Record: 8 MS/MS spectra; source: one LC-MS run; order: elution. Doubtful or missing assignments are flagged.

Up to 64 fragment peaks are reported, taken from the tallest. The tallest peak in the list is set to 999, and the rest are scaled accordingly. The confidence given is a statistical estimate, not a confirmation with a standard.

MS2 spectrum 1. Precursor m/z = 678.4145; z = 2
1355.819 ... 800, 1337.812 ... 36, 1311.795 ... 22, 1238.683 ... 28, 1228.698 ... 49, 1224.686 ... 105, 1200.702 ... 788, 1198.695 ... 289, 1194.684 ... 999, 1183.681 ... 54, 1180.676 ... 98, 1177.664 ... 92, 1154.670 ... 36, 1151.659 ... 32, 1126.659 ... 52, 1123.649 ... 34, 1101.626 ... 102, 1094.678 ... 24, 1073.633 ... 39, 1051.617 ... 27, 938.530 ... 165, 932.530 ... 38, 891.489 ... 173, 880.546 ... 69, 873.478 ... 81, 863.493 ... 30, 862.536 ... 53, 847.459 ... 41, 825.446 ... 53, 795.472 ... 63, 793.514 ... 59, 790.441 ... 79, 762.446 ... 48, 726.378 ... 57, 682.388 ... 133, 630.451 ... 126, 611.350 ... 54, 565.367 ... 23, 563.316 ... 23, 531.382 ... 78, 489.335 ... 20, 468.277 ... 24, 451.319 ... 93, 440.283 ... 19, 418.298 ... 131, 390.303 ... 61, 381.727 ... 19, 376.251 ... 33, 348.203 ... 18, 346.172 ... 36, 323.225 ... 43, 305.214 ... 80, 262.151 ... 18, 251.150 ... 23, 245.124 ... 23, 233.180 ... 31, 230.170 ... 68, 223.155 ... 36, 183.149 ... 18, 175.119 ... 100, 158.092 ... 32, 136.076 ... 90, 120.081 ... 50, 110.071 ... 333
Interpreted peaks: {"y1 +R": 175.119, "y2 +S": 262.151, "y5 +SIT": 563.316, "y6 +Y": 726.378, "y7 +V": 825.446, "y8 +L": 938.530, "b1 +(+304.21)-I": 418.298, "b2 +L": 531.382, "b3 +V": 630.451, "b4 +Y": 793.514, "b5 +S": 880.546, "b7 +IT": 1094.678, "y1-NH3": 158.092, "y2-NH3": 245.124, "y3-NH3": 346.172, "b5-H2O": 862.536, "a1": 390.303, "prec": 1355.819, "imm Y": 136.076, "tag ion": 305.214}
Likeliest peptide: (+304.21)-ILVYSITSR [0.99]

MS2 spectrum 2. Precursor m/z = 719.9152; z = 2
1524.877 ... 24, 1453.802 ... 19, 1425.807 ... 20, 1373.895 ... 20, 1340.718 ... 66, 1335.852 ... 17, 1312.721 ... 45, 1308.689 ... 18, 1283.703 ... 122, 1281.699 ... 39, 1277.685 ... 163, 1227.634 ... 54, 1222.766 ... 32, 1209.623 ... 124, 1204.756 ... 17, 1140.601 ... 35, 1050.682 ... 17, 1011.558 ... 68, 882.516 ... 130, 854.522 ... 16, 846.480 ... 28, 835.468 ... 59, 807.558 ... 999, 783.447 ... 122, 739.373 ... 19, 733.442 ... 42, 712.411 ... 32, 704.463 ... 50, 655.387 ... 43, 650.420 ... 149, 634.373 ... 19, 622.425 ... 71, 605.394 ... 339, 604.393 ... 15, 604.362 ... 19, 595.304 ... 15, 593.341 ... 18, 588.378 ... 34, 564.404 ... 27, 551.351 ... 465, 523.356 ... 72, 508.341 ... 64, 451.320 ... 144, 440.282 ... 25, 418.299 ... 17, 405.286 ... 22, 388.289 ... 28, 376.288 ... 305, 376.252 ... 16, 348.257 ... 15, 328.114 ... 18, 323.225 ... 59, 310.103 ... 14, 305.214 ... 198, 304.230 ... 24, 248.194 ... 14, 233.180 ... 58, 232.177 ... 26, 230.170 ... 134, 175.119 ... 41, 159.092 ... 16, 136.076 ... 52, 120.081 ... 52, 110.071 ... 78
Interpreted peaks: {"y1 +R": 175.119, "y5": 593.341, "y7 +IE": 835.468, "b1 +(+304.21)-A": 376.252, "b3 +LD": 604.362, "a1": 348.257, "imm Y": 136.076, "tag ion": 305.214}
Likeliest peptide: (+304.21)-ALDIEIAAYR [0.40]

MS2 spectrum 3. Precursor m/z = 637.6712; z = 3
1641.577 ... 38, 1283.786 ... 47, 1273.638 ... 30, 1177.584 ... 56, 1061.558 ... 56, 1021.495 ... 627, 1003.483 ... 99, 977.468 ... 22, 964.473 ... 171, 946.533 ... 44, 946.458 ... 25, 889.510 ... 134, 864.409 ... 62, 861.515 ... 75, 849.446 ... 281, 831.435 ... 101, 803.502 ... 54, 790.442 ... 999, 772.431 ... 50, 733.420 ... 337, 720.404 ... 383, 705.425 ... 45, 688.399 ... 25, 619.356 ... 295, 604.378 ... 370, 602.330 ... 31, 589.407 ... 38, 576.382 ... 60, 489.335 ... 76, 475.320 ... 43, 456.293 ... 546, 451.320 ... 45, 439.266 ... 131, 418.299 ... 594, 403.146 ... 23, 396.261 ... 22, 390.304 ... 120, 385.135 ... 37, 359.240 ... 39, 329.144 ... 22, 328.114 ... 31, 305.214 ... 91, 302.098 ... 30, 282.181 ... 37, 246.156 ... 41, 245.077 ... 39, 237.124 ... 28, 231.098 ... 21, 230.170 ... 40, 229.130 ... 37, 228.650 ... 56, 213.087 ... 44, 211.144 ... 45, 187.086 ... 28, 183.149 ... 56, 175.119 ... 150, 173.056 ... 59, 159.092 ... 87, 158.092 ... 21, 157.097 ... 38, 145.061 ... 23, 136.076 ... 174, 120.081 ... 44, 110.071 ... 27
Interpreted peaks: {"y1 +R": 175.119, "y2 +A": 246.156, "y3 +L": 359.240, "y4 +P": 456.293, "y4 2+": 228.650, "y5 +Y": 619.356, "y6 +T": 720.404, "y7 +E": 849.446, "y8 +D": 964.473, "y9 +G": 1021.495, "y11 +GV": 1177.584, "b1 +(+304.21)-L": 418.299, "b2 +W": 604.378, "b3 +E": 733.420, "b4 +G": 790.442, "b5 +V": 889.510, "b6 +G": 946.533, "b7 +D": 1061.558, "y1-NH3": 158.092, "y2-NH3": 229.130, "y4-NH3": 439.266, "y5-NH3": 602.330, "y7-H2O": 831.435, "y8-H2O": 946.458, "y9-H2O": 1003.483, "b4-H2O": 772.431, "b9-H2O": 1273.638, "a1": 390.304, "a2": 576.382, "a3": 705.425, "a5": 861.515, "internal GD-CO": 145.061, "internal GV": 157.097, "internal GD": 173.056, "internal PL-CO": 183.149, "internal PL": 211.144, "internal ET-H2O": 213.087, "internal ET": 231.098, "internal DE": 245.077, "internal PLA": 282.181, "internal GDE": 302.098, "internal GVGD": 329.144, "internal GDET": 403.146, "imm Y": 136.076, "imm W": 159.092, "tag ion": 305.214}
Likeliest peptide: (+304.21)-LWEGVGDETYPLAR picked at isotope +1 [0.99]

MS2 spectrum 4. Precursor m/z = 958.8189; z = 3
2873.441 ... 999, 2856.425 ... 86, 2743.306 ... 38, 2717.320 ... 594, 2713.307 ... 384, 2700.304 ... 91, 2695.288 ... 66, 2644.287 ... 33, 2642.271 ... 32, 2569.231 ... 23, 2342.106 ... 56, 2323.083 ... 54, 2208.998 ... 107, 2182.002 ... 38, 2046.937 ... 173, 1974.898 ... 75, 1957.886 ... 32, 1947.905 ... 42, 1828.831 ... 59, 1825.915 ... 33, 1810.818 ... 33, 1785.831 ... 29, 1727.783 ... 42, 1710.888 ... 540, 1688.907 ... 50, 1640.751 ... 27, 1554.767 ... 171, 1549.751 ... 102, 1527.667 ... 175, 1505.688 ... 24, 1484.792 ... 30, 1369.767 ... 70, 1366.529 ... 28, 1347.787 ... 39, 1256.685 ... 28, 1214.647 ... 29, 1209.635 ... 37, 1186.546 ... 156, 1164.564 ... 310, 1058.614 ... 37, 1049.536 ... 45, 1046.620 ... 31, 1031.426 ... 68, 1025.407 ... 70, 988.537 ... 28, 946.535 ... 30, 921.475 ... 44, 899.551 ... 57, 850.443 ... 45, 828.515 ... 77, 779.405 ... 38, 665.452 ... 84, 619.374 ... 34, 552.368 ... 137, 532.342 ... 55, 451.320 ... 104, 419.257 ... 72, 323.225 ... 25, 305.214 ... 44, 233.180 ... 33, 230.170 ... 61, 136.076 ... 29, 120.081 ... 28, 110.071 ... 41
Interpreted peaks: {"y1 +K(+304.21)": 451.320, "y2 +T": 552.368, "y3 +I": 665.452, "y4 +Y": 828.515, "y5 +A": 899.551, "y6 +F": 1046.620, "y9 +LST": 1347.787, "y12 +PE(+21.98)D": 1710.888, "y13 +D": 1825.915, "b1 +(+304.21)-N": 419.257, "b2 +I": 532.342, "b3 +S": 619.374, "b4 +C(+57.02)": 779.405, "b5 +A": 850.443, "b6 +A": 921.475, "b7 +Q": 1049.536, "b8 +D": 1164.564, "b11 +PE(+21.98)D": 1527.667, "b12 +L": 1640.751, "b13 +S": 1727.783, "b14 +T": 1828.831, "b16 +FA": 2046.937, "b18 +YI": 2323.083, "b14-H2O": 1810.818, "b15-H2O": 1957.886, "imm F": 120.081, "imm Y": 136.076, "tag ion": 305.214}
Likeliest peptide: (+304.21)-NISC(+57.02)AAQDPEDLSTFAYITK(+304.21) + a sodium ion in place of a proton (+21.982 Da) (site open) [0.90]

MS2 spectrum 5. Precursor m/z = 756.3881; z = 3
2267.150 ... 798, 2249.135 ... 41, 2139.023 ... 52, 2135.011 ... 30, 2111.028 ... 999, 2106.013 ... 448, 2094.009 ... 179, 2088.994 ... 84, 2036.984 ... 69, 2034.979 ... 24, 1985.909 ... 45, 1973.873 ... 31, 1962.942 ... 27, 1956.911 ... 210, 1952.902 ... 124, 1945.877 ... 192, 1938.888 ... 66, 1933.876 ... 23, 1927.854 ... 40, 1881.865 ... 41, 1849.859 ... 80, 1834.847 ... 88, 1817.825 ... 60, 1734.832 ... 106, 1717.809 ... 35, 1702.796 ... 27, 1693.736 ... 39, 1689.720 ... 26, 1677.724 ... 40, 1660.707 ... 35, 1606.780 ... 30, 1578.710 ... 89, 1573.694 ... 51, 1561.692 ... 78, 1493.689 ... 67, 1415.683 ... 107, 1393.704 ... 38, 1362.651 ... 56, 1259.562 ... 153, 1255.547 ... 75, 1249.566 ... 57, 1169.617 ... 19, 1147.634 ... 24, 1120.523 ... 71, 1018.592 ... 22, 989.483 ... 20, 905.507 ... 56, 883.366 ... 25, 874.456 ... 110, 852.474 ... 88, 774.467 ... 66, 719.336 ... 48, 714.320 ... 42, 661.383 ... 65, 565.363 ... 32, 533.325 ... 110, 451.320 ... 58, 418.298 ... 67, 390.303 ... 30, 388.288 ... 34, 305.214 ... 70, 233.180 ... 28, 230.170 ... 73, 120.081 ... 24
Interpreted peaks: {"y1 +K(+304.21)": 451.320, "y2 +N": 565.363, "y5 +GTE": 852.474, "y6 +D(+21.98)": 989.483, "y7 +M": 1120.523, "y8 +E": 1249.566, "y9 +I": 1362.651, "y10 +M": 1493.689, "y11 +L": 1606.780, "y12 +Q": 1734.832, "y13 +D": 1849.859, "b1 +(+304.21)-I": 418.298, "b2 +D": 533.325, "b3 +Q": 661.383, "b4 +L": 774.467, "b5 +M": 905.507, "b6 +I": 1018.592, "b7 +E": 1147.634, "b9 +MD(+21.98)": 1415.683, "b12 +GTE": 1702.796, "y12-NH3": 1717.809, "a1": 390.303, "prec": 2267.150, "tag ion": 305.214}
Likeliest peptide: (+304.21)-IDQLMIEMDGTENK(+304.21), carrying a sodium ion in place of a proton (+21.982 Da) at an undetermined site [0.90]

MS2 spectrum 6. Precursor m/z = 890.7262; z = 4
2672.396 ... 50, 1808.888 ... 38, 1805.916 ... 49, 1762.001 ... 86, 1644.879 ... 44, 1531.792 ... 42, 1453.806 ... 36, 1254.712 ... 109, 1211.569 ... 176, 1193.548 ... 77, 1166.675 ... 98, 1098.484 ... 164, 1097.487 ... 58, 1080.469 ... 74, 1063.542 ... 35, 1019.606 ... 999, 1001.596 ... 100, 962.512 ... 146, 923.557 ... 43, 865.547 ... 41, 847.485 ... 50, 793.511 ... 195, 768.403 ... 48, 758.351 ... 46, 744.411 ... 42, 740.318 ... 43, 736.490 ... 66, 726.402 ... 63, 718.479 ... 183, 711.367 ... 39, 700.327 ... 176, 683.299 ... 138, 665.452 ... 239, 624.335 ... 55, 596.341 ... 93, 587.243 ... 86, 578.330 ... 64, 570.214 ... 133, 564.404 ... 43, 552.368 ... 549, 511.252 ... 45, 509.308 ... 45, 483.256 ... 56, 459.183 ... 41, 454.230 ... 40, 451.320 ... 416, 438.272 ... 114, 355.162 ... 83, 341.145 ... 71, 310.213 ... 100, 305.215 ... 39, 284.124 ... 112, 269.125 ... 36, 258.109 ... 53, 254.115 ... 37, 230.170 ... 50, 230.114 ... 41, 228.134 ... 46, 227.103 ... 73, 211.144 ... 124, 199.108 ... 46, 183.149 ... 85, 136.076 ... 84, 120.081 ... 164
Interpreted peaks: {"y1 +K(+304.21)": 451.320, "y2 +T": 552.368, "y3 +L": 665.452, "y4 +A": 736.490, "y5 +G": 793.511, "y7 +PE": 1019.606, "y8 +F": 1166.675, "y14": 1762.001, "b2 +QE": 258.109, "b4 +SN": 459.183, "b5 +Q": 587.243, "b6 +I": 700.327, "b11": 1097.487, "y4-H2O": 718.479, "y7-H2O": 1001.596, "b5-NH3": 570.214, "b6-NH3": 683.299, "b7-NH3": 740.318, "b11-NH3": 1080.469, "b12-NH3": 1193.548, "a2": 230.114, "internal PL-CO": 183.149, "internal PE-CO": 199.108, "internal PL": 211.144, "internal PE": 227.103, "internal VQ": 228.134, "internal GPE": 284.124, "internal VPL": 310.213, "internal GPEG": 341.145, "internal PEGA": 355.162, "internal PLVQ": 438.272, "internal PEGGI": 454.230, "internal PLVQA": 509.308, "internal PLVQAS": 596.341, "imm F": 120.081, "tag ion": 305.215}
Likeliest peptide: QESNQIGPEGGILSSTTVPLVQASFPEGALTK(+304.21) [0.90]

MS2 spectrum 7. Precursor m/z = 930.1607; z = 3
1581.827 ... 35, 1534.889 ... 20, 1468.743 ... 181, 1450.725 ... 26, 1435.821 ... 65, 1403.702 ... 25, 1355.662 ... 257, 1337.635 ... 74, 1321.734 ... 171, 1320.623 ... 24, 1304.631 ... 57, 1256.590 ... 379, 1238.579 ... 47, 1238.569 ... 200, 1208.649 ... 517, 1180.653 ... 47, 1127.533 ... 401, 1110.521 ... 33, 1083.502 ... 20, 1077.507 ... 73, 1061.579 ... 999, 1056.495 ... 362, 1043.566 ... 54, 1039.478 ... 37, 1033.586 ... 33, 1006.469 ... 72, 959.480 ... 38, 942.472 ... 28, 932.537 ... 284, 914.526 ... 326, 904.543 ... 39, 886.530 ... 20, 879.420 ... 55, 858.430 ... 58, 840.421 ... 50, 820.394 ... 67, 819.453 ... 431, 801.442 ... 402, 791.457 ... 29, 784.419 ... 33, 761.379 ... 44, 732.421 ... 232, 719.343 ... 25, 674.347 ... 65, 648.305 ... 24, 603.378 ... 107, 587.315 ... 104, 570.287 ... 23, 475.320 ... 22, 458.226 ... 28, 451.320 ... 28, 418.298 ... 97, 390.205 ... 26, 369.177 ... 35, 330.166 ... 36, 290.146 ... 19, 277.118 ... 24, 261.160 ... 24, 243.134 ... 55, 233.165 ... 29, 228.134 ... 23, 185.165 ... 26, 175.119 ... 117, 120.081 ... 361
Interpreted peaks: {"y1 +R": 175.119, "y2 +D": 290.146, "y5 +PSI": 587.315, "y6 +S": 674.347, "y7 +S": 761.379, "y8 +P": 858.430, "y9 +T": 959.480, "y10 +D(-18.01)": 1056.495, "y11 +A": 1127.533, "b1 +(+304.21)-I": 418.298, "b2 +G": 475.320, "b3 +Q": 603.378, "b4 +E": 732.421, "b5 +S": 819.453, "b6 +L": 932.537, "b7 +E": 1061.579, "b8 +F": 1208.649, "b9 +I": 1321.734, "y5-NH3": 570.287, "y8-H2O": 840.421, "y10-NH3": 1039.478, "y12-NH3": 1238.569, "y13-NH3": 1337.635, "y14-NH3": 1450.725, "b5-H2O": 801.442, "b6-H2O": 914.526, "b7-H2O": 1043.566, "a5": 791.457, "a6": 904.543, "a7": 1033.586, "a8": 1180.653, "internal VQ": 228.134, "internal FI-CO": 233.165, "internal LE": 243.134, "internal FI": 261.160, "internal EF": 277.118, "internal ESL": 330.166, "internal PSSP": 369.177, "internal LEF": 390.205, "internal QESL": 458.226, "imm F": 120.081}
Likeliest peptide: (+304.21)-IGQESLEFILVQAD(-18.01)TPSSPSIDR [0.80]; alternatively (+304.21)-IGQESLEFILVQADT(-18.01)PSSPSIDR [0.05]

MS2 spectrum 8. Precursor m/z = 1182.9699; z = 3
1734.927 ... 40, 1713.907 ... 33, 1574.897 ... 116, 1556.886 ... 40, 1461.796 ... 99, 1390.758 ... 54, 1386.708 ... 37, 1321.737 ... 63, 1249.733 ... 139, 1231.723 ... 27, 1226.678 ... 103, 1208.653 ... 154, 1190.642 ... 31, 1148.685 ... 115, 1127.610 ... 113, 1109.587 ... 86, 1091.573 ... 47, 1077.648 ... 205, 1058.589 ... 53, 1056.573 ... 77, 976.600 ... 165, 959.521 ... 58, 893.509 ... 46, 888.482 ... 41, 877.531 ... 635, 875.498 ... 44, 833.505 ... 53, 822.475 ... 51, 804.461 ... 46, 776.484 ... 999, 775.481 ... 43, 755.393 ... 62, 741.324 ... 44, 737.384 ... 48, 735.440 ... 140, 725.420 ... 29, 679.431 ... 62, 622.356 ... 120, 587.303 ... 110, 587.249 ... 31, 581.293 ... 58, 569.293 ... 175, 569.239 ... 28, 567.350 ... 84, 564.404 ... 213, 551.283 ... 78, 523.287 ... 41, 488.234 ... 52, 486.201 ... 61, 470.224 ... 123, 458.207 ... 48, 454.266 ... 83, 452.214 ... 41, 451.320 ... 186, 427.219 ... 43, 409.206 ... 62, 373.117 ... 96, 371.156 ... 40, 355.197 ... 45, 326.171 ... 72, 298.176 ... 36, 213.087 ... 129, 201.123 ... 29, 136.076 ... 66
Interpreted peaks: {"y1 +K(+304.21)": 451.320, "y2 +L": 564.404, "y3 +D": 679.431, "y4 +P": 776.484, "y5 +T": 877.531, "y6 +V": 976.600, "y7 +T": 1077.648, "y8 +A": 1148.685, "y9 +T": 1249.733, "y12 +PDI": 1574.897, "y13 +C(+57.02)": 1734.927, "b5": 488.234, "b6 +V": 587.303, "b8 +PA": 755.393, "b12": 1109.587, "b13 +V": 1208.653, "b14 +I": 1321.737, "b18": 1713.907, "y9-H2O": 1231.723, "y12-H2O": 1556.886, "b5-H2O": 470.224, "b6-H2O": 569.293, "b8-H2O": 737.384, "b12-H2O": 1091.573, "b13-H2O": 1190.642, "b15-H2O": 1390.758, "b16-H2O": 1461.796, "internal TV": 201.123, "internal PD": 213.087, "internal TVP": 298.176, "internal PDI": 326.171, "internal PGSL": 355.197, "internal C(+57.02)PD": 373.117, "internal ETVP": 427.219, "internal PGSLV": 454.266, "internal C(+57.02)PDI": 486.201, "internal PAPGSL": 523.287, "internal PGSLVI": 567.350, "imm Y": 136.076}
Likeliest peptide: VGTETVPAPGSLVISAYAVC(+57.02)PDITATVTPDLK(+304.21) [0.99]

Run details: Sample species: Rattus norvegicus. Recorded for this sample: material: hippocampus; time: young adult (8 weeks old at start); tmt mix: ethanol gavage and water gavage rats; fraction: 24. The digestion used trypsin. Acquisition was done on Q Exactive HF.